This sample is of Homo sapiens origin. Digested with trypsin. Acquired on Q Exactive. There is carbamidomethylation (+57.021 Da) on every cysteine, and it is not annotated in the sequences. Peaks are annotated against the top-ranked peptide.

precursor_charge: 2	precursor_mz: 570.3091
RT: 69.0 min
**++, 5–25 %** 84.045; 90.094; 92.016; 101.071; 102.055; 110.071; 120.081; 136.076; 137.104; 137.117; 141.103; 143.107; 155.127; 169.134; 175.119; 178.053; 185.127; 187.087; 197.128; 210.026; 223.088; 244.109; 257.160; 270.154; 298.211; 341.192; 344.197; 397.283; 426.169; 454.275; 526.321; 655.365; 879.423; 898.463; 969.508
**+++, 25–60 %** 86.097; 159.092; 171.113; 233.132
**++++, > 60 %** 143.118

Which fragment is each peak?
185.127,y1 +R(+10)
298.211,y2 +L
397.283,y3 +V
526.321,y4 +E
655.365,y5 +E
898.463,y7 +GW
969.508,y8 +A
171.113,b2 +AV
143.118,a2
244.109,internal GW
84.045,imm(E-H2O)
86.097,imm(L/I)
102.055,imm(E)
159.092,imm(W)

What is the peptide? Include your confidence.
AVAGWEEVLR(+10) (almost certain)

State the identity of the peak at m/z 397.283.
The ion y3 accounts for m/z 397.283: the last 3 residues (VLR), charge 1+.

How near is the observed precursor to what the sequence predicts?
The mass error is +2.3 ppm, as the calculated m/z is 570.3078.

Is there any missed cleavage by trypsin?
No missed sites.

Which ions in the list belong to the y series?
y1, y2, y3, y4, y5, y7 and y8.